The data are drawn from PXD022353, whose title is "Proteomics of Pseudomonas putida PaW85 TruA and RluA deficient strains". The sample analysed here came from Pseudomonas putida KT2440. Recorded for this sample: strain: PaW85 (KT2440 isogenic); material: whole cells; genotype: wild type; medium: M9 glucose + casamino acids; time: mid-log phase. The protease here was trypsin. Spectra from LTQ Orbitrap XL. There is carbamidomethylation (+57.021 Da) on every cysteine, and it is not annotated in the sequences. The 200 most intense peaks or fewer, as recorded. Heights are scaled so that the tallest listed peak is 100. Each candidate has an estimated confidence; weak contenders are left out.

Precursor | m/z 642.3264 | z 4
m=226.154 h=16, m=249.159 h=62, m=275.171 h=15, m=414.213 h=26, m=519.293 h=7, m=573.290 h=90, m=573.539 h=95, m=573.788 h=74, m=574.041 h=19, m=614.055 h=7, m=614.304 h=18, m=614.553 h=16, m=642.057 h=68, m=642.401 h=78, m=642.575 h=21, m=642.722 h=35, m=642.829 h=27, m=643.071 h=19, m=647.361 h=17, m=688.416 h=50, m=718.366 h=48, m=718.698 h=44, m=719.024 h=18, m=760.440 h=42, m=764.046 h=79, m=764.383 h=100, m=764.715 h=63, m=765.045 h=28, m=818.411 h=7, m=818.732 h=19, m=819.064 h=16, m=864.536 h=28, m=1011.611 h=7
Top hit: IYHIDRGYECIEEKLQMLGAK
Reliability: 90%
Elemental formula: C113H180N30O34S2
Theoretical neutral mass: 2565.2720 Da
Error: +1.8 ppm
Matched intensity: 68%
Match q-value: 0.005
From protein: UDP-N-acetylglucosamine 1-carboxyvinyltransferase (murA, Q88P88)
Location: 395-415
Precursor neutral mass: 2565.276 Da
Matched peaks:
* 275.171 = y3
* 519.293 = y5
* 647.361 = y6
* 760.440 = y7
* 718.366 = y18(3+)
* 764.046 = y19(3+)
* 573.290 = y19(4+)
* 818.411 = y20(3+)
* 614.055 = y20(4+)
* 414.213 = b3
* 249.159 = a2
* 573.539 = y19(4+)+i
* 573.788 = y19(4+)+2i
* 574.041 = y19(4+)+3i
* 614.304 = y20(4+)+i
* 614.553 = y20(4+)+2i
* 718.698 = y18(3+)+i
* 764.383 = y19(3+)+i
* 764.715 = y19(3+)+2i
* 765.045 = y19(3+)+3i